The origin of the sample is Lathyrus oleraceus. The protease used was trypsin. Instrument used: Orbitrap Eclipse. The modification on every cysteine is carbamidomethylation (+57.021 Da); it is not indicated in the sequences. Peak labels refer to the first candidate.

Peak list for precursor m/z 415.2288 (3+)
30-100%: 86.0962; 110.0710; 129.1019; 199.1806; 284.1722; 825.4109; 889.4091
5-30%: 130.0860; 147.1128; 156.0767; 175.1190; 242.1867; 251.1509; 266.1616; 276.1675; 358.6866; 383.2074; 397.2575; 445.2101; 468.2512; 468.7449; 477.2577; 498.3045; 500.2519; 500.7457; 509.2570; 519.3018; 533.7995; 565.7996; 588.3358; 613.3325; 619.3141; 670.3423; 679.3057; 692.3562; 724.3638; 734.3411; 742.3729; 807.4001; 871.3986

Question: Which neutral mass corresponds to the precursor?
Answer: Neutral mass = 3 × (m/z − 1.00728) = 1242.665 Da.

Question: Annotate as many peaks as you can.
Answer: 147.1128 y1 +K | 284.1722 y2 +H | 397.2575 y3 +L | 498.3045 y4 +T | 613.3325 y5 +D | 742.3729 y6 +E | 889.4091 y7 +M[+15.9949] | 445.2101 y7++ | 509.2570 y8++ +K | 565.7996 y9++ +L | 129.1019 y1-H2O | 130.0860 y1-NH3 | 266.1616 y2-H2O | 724.3638 y6-H2O | 825.4109 y7-CH4SO | 871.3986 y7-H2O | 477.2577 y8-CH4SO++ | 500.2519 y8-H2O++ | 500.7457 y8-NH3++ | 533.7995 y9-CH4SO++ | 199.1806 a2 | 242.1867 int. LK | 251.1509 int. LH | 86.0962 L/I immonium | 110.0710 H immonium

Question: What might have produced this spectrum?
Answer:
1. LLKM[+15.9949]EDTLHK [99%]

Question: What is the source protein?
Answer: Chaperone protein ClpC, chloroplastic (P35100, Pisum sativum), residues 597 to 606 (shared; other genes: 2).

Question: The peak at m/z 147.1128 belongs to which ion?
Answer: m/z 147.1128 is labelled y1, which refers to the last residue (K), charge 1+.

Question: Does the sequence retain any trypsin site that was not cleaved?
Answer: 1 found, after K3.